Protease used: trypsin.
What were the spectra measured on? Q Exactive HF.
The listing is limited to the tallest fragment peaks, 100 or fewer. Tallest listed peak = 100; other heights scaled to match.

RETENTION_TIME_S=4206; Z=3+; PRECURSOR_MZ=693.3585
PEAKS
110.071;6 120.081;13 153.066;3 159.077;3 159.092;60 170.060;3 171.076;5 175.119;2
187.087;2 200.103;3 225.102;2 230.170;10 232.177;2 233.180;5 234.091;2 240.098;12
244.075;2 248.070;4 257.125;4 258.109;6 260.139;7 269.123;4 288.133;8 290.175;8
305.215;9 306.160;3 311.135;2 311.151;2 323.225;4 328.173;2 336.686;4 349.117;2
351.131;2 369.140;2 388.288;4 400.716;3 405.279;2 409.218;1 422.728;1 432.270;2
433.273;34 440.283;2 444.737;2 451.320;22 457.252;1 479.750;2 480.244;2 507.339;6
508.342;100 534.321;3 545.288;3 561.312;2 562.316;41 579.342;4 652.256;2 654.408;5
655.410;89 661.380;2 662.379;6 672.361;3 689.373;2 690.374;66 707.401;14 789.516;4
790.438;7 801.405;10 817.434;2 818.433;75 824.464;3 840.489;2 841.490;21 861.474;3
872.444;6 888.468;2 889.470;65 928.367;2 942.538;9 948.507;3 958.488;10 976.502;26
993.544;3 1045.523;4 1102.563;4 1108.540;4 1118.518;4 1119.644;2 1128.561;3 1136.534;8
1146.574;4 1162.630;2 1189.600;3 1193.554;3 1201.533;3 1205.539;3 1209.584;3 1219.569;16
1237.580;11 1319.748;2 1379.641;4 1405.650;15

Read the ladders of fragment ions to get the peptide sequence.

In neutral form, the 3+ precursor at m/z 693.3585 has a mass of 2077.054 Da.

Starting from water plus a proton (19.018), the y series reads from the C-terminus:
y1 451.320: +432.302 = K(+304.21)
y2 508.342: +57.022 = G
y3 655.410: +147.068 = F
y4 841.490: +186.080 = W
y5 942.538: +101.048 = T
y6 1102.563: +160.025 = C(+57.02)
y7 1189.600: +87.037 = S
Step from the last y ion to MH+: 888.46 = a gap (residues unknown)

Beginning at a proton (1.007), read the b ions from the N-terminus:
b1 433.273: +432.266 = Q with the terminal +304.21
b2 562.316: +129.043 = E
b3 690.374: +128.058 = Q
b4 818.433: +128.059 = Q
b5 889.470: +71.037 = A
b6 976.502: +87.032 = S
b7 1136.534: +160.032 = C(+57.02)
b8 1237.580: +101.046 = T

Peptide match (+304.21)-QEQQASC(+57.02)TWFGK(+304.21); calc. mass 2077.055 Da.

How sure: 0.99
Peak annotations: y_1 at 451.320 | y_2 at 508.342 | y_3 at 655.410 | y_4 at 841.490 | y_5 at 942.538 | y_6 at 1102.563 | y_7 at 1189.600 | b_1 at 433.273 | b_2 at 562.316 | b_3 at 690.374 | b_4 at 818.433 | b_5 at 889.470 | b_6 at 976.502 | b_7 at 1136.534 | b_8 at 1237.580 | y_4-NH3 at 824.464 | b_2-NH3 at 545.288 | b_3-H2O at 672.361 | b_4-NH3 at 801.405 | b_5-NH3 at 872.444 | b_6-H2O at 958.488 | b_7-H2O at 1118.518 | b_8-H2O at 1219.569 | b_9-H2O at 1405.650 | a_1 at 405.279 | a_2 at 534.321 | a_3 at 662.379 | a_4 at 790.438 | a_5 at 861.474 | a_6 at 948.507 | a_7 at 1108.540 | a_8 at 1209.584 | int. AS at 159.077 | int. QA at 200.103 | int. EQ-H2O at 240.098 | int. SC(+57.02) at 248.070 | int. QQ at 257.125 | int. EQ at 258.109 | int. TW-CO at 260.139 | int. TW at 288.133 | int. SC(+57.02)T at 349.117 | Imm-F at 120.081 | Imm-W at 159.092 | tag ion at 305.215